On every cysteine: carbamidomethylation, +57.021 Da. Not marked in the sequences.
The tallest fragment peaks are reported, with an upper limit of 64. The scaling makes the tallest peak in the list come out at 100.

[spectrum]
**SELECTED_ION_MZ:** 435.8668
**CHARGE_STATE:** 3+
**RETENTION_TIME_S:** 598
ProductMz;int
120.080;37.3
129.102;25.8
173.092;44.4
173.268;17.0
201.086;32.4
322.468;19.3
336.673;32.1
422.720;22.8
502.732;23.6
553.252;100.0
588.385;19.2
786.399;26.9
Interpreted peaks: 336.673: y5++, 422.720: y7++ +TA, 502.732: y8++ +C, 553.252: y9++ +T, 201.086: b2 +AE, 173.092: a2
Possible identities:
1) AETCTAPEDRR: 90%
Mods: only the fixed ones
Chemical formula: C50H84N18O21S
Theoretical neutral mass: 1304.5779 Da
Error: +0.5 ppm
Cleavages seen: 4 of 10
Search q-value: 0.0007
From protein: Uso1_p115_head domain-containing protein (uso-1, G5EGG0)
Protein positions: 97-107

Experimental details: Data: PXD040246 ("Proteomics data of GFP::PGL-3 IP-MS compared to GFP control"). Species of origin: Caenorhabditis elegans. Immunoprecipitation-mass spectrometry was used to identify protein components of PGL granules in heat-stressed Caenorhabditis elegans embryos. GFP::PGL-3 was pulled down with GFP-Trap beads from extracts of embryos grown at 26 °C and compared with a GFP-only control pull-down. Experimental condition: material: embryos; treatment: heat stress (26 °C); extract: GFP-Trap immunoprecipitation. The digesting enzyme was trypsin. These are HCD spectra acquired on Orbitrap Exploris 480.